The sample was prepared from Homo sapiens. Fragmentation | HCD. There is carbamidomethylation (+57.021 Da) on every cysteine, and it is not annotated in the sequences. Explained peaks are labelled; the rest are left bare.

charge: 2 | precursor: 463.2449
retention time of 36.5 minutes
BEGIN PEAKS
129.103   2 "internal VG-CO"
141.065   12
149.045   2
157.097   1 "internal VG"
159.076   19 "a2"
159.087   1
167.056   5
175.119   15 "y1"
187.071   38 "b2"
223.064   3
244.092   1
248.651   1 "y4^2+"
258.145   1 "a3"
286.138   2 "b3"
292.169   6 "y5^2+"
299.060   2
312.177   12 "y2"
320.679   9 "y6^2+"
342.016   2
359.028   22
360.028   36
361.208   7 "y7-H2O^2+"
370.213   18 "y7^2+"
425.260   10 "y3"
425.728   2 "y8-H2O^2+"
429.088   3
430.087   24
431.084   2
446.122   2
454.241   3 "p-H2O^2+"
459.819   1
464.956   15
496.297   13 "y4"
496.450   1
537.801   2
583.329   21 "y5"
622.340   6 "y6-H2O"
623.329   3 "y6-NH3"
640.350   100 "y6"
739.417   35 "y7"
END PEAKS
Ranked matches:
1. GEVGSALHR [confident, 99%]
Modifications: none
Chemical formula: C38H64N14O13
Calculated monoisotopic mass: 924.4777 Da
Mass error: -2.7 ppm
Cleavages seen: 7 of 8
From protein: Uncharacterized protein C10orf62 (C10orf62, Q5T681)
Residues: 83-91
Taxon: Homo sapiens